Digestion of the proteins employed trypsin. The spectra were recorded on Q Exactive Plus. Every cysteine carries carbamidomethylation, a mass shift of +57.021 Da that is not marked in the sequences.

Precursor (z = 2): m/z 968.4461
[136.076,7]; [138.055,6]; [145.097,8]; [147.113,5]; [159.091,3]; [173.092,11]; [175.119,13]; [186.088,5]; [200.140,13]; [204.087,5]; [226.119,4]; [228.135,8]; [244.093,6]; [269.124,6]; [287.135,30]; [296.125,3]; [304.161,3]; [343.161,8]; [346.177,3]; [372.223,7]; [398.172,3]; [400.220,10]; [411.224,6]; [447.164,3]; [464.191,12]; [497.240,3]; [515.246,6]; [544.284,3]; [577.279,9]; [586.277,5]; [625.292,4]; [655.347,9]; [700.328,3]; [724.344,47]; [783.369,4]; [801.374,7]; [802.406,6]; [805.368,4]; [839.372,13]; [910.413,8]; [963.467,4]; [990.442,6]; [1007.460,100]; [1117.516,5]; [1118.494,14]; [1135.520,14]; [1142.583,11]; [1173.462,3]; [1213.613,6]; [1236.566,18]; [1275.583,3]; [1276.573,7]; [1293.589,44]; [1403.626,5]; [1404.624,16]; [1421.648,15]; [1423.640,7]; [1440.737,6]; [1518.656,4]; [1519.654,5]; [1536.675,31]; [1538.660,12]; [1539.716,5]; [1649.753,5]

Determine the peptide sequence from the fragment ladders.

With m/z 968.4461 and charge 2+, the precursor has a neutral mass of 1934.878 Da.

With water plus a proton (19.018) as the starting point, the y ladder from the C-terminus reads:
y1 175.119: +156.101 = R
y2 304.161: +129.042 = E
y3 464.191: +160.030 = C(+57.02)
y4 577.279: +113.088 = L/I
y5 724.344: +147.065 = F
y6 839.372: +115.028 = D
y7 910.413: +71.041 = A
y8 1007.460: +97.047 = P
y9 1135.520: +128.060 = Q
y10 1236.566: +101.046 = T
y11 1293.589: +57.023 = G
y12 1421.648: +128.059 = Q
y13 1536.675: +115.027 = D
y14 1649.753: +113.078 = L/I
MH+ - last y ion: 286.13 = an unread stretch

Start at 1.007 (a proton) and follow the b series from the N-terminus:
b2 173.092: +172.085 = tentatively A + T, order unknown
b3 287.135: +114.043 = N
b4 400.220: +113.085 = L/I
b5 515.246: +115.026 = D
b7 700.328: +185.082 = tentatively A + N, or G + Q, order unknown
b8 801.374: +101.046 = T

So far the sequence reads <gap 172.085>NLDQGTQPADFLCER, with masses in place of the unread parts. I and L are not distinguished.

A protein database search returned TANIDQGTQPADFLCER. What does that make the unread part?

Gap 172.085 -> TA (172.085)
The peptide's calculated mass is 1934.879 Da.

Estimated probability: 99%
Fragment assignments:
ion	m/z
a2	145.097
b2	173.092
y1	175.119
internal AN	186.088
internal NI-CO	200.140
internal QP	226.119
internal NI	228.135
internal DQ	244.093
b3-H2O	269.124
b3	287.135
y2	304.161
internal NID	343.161
a4	372.223
b4	400.220
y3-NH3	447.164
y3	464.191
b5-H2O	497.240
b5	515.246
y4	577.279
b6-H2O	625.292
b7	700.328
y5	724.344
b8-H2O	783.369
b8	801.374
y6	839.372
y7	910.413
y8-NH3	990.442
y8	1007.460
y9-H2O	1117.516
y9-NH3	1118.494
y9	1135.520
y10	1236.566
y11-H2O	1275.583
y11-NH3	1276.573
y11	1293.589
y12-H2O	1403.626
y12-NH3	1404.624
y12	1421.648
y13-H2O	1518.656
y13-NH3	1519.654
y13	1536.675
y14	1649.753